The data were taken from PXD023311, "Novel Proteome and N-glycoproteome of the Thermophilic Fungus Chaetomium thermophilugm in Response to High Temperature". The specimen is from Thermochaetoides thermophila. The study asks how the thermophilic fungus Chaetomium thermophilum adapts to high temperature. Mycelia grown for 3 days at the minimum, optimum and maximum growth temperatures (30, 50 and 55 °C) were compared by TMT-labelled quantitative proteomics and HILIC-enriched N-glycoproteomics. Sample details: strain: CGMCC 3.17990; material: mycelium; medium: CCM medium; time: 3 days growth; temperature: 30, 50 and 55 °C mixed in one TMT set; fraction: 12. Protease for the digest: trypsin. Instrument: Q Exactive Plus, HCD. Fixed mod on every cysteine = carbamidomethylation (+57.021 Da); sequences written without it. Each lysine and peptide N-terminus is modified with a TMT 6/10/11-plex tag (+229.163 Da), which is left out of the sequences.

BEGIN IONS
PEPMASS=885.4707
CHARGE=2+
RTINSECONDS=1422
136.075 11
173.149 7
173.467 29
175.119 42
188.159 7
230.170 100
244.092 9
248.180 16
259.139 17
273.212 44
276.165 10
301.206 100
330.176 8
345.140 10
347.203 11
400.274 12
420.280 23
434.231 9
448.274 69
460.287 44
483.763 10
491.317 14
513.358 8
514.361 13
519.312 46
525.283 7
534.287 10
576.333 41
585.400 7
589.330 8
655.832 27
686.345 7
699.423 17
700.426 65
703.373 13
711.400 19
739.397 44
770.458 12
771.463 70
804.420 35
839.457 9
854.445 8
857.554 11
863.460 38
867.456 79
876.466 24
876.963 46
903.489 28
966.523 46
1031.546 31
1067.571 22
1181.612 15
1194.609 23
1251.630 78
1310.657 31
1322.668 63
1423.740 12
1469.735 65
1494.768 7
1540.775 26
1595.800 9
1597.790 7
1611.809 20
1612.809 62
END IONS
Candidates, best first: {"AFAGYQVTNELATR": "99%"}
Molecular formula: C76[13C]4H125N20[15N]O24
Theoretical neutral mass: 1768.9311 Da
Error: -2.4 ppm
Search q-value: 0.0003
Protein: Ornithine carbamoyltransferase, mitochondrial (CTHT_0008700, G0S045)
Position in protein: 290-303
Organism: Chaetomium thermophilum
Residues the ladder does not order: none
Peaks accounted for:
175.119,y1+
276.165,y2+
347.203,y3+
460.287,y4+
589.330,y5+
703.373,y6+
804.420,y7+
903.489,y8+
1031.546,y9+
1194.609,y10+
1251.630,y11+
1322.668,y12+
1469.735,y13+
301.206,b1+
448.274,b2+
519.312,b3+
576.333,b4+
739.397,b5+
867.456,b6+
966.523,b7+
1067.571,b8+
1181.612,b9+
1310.657,b10+
1423.740,b11+
1494.768,b12+
259.139,y2-NH3+
330.176,y3-NH3+
686.345,y6-NH3+
273.212,a1+
420.280,a2+
491.317,a3+
711.400,a5+
839.457,a6+
876.466,p-H2O++
876.963,p-NH3++
244.092,internal-NE
345.140,internal-TNE
136.075,immonium Y
230.170,intact tag